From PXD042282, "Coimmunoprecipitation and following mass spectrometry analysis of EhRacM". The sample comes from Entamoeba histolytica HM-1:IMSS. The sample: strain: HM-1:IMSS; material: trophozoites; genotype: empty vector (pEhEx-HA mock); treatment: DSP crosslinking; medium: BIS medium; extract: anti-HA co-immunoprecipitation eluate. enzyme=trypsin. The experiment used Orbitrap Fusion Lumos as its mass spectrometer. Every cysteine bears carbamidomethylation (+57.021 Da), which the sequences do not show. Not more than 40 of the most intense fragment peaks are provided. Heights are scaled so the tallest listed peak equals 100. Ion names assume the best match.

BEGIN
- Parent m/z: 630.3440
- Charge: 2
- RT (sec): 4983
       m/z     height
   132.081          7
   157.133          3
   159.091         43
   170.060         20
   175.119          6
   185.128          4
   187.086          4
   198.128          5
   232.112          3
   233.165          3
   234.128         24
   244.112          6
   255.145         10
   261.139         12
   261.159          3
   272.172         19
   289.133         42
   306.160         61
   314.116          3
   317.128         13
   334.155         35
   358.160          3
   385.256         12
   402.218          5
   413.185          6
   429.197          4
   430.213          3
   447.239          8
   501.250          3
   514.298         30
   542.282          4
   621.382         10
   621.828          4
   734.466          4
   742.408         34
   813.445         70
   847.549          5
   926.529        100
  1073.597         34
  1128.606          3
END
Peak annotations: 175.12: y1 | 272.17: y2 | 385.26: y3 | 514.30: y4 | 742.41: y6 | 813.45: y7 | 926.53: y8 | 1073.60: y9 | 334.16: b2 | 447.24: b3 | 255.15: y2-NH3 | 306.16: a2 | 621.83: prec-NH3++ | 157.13: int(LA-CO) | 185.13: int(LA) | 233.17: int(FL-CO) | 261.16: int(FL) | 358.16: int(LDE) | 429.20: int(ALDE) | 159.09: imm. W
Likeliest peptide: WFLALDEIPR
How sure: 0.99
Not ruled out: none close
PTMs: none | Chemical formula: C61H90N14O15 | Error: +1.9 ppm | Share of listed intensity explained: 73% | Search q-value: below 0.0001 | Species: Entamoeba histolytica | Neutral mass: 1258.673 Da